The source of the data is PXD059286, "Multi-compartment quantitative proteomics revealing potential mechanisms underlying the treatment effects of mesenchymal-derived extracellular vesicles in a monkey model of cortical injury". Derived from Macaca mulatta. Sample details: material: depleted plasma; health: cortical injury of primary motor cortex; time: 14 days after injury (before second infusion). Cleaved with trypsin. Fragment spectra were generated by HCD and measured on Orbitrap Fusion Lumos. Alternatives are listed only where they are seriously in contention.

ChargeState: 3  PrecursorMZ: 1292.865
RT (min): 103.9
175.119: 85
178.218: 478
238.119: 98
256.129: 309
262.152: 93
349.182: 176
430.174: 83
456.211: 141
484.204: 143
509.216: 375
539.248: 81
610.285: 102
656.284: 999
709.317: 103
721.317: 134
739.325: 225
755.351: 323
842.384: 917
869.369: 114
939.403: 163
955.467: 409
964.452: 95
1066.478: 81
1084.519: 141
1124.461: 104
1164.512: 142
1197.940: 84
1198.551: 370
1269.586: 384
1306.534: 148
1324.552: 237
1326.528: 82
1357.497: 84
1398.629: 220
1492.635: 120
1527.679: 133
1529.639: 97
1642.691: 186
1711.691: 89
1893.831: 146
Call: AEPGTPGEAEGPAC[Carbamidomethyl]PATC[Carbamidomethyl]AC[Carbamidomethyl]SYDEEANELSVFC[Carbamidomethyl]SSR, 99%
Mods: carbamidomethylation on C14, carbamidomethylation on C18, carbamidomethylation on C20 and carbamidomethylation on C33; Theoretical neutral mass: 3875.5655 Da; Matched intensity: 83%; Cleavage: one end was not made by the enzyme
Peak labels:
| m/z | ion |
|---|---|
| 175.119 | y1 |
| 238.119 | internal PGT-H2O |
| 256.129 | internal PGT |
| 262.152 | y2 |
| 349.182 | y3 |
| 430.174 | internal C[Carbamidomethyl]PAT |
| 456.211 | b5 |
| 484.204 | internal PGEAE |
| 509.216 | y4 |
| 539.248 | internal PGTPGE |
| 610.285 | b7 |
| 656.284 | y5 |
| 721.317 | b8-H2O |
| 739.325 | b8 |
| 755.351 | y6 |
| 842.384 | y7 |
| 939.403 | b10 |
| 955.467 | y8 |
| 1066.478 | y9-H2O |
| 1084.519 | y9 |
| 1164.512 | b13 |
| 1198.551 | y10 |
| 1269.586 | y11 |
| 1306.534 | b14-H2O |
| 1324.552 | b14 |
| 1398.629 | y12 |
| 1492.635 | b16 |
| 1527.679 | y13 |
| 1642.691 | y14 |